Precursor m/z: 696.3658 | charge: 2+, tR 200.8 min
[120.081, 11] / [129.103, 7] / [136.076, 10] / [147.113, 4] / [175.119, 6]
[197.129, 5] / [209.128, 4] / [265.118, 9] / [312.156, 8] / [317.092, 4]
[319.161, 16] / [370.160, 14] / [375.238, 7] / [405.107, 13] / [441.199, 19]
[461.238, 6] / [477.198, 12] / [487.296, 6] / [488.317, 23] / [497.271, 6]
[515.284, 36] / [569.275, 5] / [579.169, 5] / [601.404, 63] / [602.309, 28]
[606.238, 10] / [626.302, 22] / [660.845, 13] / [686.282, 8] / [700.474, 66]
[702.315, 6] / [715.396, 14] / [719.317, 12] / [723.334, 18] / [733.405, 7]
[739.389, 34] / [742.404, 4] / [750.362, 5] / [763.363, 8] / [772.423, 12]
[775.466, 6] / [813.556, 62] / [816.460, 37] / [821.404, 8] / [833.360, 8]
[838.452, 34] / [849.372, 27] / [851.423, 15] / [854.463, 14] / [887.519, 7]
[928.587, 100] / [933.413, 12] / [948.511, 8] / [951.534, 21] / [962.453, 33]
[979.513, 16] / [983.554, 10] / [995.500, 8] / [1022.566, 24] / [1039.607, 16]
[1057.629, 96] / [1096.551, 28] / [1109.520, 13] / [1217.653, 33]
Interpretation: SSC(+57.02)EDLVLLLSR, 99%
Monoisotopic mass: 1390.7126 Da | Mass error: +3.2 ppm | Matched intensity: 41% | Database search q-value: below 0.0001 | From protein: HEAT repeat-containing protein 1 (BN1205_095120, B6KAG9) | Position in protein: 581-592
Fragment ions: y8 = 928.587, y9 = 1057.629, y6 = 700.474, y5 = 601.404, y7 = 813.556, y10 = 1217.653, y4 = 488.317, y9-H2O = 1039.607, C(+57.02)ED internal = 405.107, y3 = 375.238, y1 = 175.119, b5 = 579.169, b3-H2O = 317.092

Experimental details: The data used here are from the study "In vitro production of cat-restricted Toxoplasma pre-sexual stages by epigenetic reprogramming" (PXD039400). Species in the dataset: Homo sapiens and Toxoplasma gondii RH. Sample conditions: strain: RH AP2XII-1 mAID / AP2XI-2 mAID; material: infected human foreskin fibroblast cells; genotype: AP2XII-1 and AP2XI-2 conditional double knockdown (auxin-inducible degron); treatment: indole-3-acetic acid (AP2 depletion); time: 48 h; medium: DMEM with 10% fetal bovine serum. The digesting enzyme was trypsin. The measurements were made on Q Exactive HF.